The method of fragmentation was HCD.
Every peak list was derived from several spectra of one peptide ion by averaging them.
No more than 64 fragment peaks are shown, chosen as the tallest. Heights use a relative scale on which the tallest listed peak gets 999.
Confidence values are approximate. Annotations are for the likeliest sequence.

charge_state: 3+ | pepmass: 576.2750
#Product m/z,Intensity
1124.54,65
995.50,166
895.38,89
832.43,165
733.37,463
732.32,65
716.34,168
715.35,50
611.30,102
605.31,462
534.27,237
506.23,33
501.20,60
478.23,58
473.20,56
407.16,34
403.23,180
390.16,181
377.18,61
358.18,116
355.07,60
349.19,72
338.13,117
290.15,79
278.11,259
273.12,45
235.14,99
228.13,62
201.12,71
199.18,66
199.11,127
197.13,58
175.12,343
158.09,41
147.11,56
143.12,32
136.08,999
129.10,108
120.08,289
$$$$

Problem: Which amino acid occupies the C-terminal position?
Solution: The residue is arginine (R).

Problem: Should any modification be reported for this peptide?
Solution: Nope.

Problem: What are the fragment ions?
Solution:
mz,ion
175.12,y1 +R
290.15,y2 +D
403.23,y3 +L
534.27,y4 +M
605.31,y5 +A
733.37,y6 +Q
832.43,y7 +V
995.50,y8 +Y
1124.54,y9 +E
611.30,y10²⁺ +P
278.11,b3 +GGY
377.18,b4 +V
506.23,b5 +E
732.32,b7 +PE
895.38,b8 +Y
158.09,y1-NH3
273.12,y2-NH3
715.35,y6-H2O
716.34,y6-NH3
358.18,y6-H2O²⁺
349.19,a4
478.23,a5
228.13,int(VQ)
390.16,int(PEY)
136.08,imm(Y)

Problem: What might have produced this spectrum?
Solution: GGYVEPEYVQAMLDR [99%]

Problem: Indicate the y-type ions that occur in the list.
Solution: y1, y2, y3, y4, y5, y6, y7, y8, y9 and y10.

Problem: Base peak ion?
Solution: That's imm(Y) at m/z 136.08, in other words the immonium ion of tyrosine.

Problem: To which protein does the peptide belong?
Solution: PTS system mannitol-specific EIICBA component (mtlA, P00550), residues 524 to 538.

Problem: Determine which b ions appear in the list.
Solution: b3, b4, b5, b7 and b8.